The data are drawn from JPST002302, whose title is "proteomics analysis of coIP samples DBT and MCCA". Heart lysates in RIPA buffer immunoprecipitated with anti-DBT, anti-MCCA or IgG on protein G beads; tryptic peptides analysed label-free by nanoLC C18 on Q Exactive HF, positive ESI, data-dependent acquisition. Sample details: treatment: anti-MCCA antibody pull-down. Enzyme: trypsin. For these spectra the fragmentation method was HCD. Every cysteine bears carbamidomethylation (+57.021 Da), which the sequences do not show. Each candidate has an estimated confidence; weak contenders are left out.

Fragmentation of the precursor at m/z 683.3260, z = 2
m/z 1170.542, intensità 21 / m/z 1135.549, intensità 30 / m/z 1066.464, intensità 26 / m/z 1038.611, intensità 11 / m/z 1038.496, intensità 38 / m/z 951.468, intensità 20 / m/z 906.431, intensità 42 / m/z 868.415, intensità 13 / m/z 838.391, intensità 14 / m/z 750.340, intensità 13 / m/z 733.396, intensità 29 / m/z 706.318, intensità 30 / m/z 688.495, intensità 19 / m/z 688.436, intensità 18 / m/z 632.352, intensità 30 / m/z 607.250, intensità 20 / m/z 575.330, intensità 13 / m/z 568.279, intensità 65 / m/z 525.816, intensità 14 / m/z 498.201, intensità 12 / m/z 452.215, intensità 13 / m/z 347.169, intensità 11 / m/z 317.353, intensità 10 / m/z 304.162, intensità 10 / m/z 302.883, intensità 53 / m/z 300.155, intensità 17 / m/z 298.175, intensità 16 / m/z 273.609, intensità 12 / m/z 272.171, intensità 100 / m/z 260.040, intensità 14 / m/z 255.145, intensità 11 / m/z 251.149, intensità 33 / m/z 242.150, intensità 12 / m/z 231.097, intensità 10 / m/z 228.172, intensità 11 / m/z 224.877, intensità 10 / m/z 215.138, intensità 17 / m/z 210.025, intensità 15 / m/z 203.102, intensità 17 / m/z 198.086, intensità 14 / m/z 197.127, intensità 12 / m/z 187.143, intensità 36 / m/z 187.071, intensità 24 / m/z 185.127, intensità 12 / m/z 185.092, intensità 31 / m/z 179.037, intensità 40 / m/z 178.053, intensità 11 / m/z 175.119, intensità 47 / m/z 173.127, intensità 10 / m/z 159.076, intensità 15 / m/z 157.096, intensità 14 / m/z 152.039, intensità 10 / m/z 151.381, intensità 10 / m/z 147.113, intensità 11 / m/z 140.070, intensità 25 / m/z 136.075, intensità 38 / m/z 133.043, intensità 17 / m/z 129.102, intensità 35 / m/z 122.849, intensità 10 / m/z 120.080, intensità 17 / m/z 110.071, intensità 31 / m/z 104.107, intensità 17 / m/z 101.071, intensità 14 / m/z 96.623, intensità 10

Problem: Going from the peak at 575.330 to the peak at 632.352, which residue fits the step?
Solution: A gap of 57.022 fits glycine (G), residue mass 57.021.

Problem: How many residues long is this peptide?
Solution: 12 residues in total.

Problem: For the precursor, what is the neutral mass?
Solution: 1364.637 Da. Working: subtract the proton mass 1.00728 from the m/z, then multiply by 2.

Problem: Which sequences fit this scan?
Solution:
1. ETPSW[Dioxidation]TGPGFVR	90%

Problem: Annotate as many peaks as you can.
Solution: 175.119 y1 | 575.330 y5 | 632.352 y6 | 733.396 y7 | 951.468 y8 | 1038.496 y9 | 1135.549 y10 | 568.279 y10^2+ | 231.097 b2 | 203.102 a2 | 300.155 a3 | 304.162 internal GFV | 120.080 Imm-F